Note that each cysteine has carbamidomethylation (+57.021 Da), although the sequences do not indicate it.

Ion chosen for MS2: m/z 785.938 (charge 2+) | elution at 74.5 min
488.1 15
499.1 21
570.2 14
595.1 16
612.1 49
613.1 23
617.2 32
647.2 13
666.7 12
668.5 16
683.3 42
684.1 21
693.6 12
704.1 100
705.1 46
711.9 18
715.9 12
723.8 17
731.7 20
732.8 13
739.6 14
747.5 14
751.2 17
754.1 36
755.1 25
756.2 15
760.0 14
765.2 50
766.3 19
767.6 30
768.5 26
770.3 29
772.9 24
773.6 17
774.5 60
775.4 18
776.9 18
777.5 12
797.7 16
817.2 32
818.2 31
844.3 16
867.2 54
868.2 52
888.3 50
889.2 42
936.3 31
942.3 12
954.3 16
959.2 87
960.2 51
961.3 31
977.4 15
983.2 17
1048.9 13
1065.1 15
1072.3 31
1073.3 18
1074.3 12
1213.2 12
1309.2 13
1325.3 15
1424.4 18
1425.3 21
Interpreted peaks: 488.1 -> y4, 617.2 -> y5 +E, 704.1 -> y6 +S, 817.2 -> y7 +L, 888.3 -> y8 +A, 959.2 -> y9 +A, 1072.3 -> y10 +I, 693.6 -> y13 2+ +DAQ, 499.1 -> b5, 612.1 -> b6 +I, 683.3 -> b7 +A, 754.1 -> b8 +A, 867.2 -> b9 +L, 954.3 -> b10 +S, 1325.3 -> b13 +EEI, 1424.4 -> b14 +V, 942.3 -> y9-NH3, 595.1 -> b6-NH3, 936.3 -> b10-H2O, 776.9 -> parent-H2O 2+, 613.1 -> b6 iso1, 684.1 -> b7 iso1, 705.1 -> y6 iso1, 960.2 -> y9 iso1, 1073.3 -> y10 iso1
Best candidate: ALDAQIAALSEEIVK, near certain
Modifications: none; Theoretical neutral mass: 1569.8614 Da; Share of listed intensity explained: 51%; Bond coverage: 10 of 14

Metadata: The proteins underwent trypsin digestion. Peptides were fragmented with CID. MS2 resolution: low (0.5 m/z tolerance).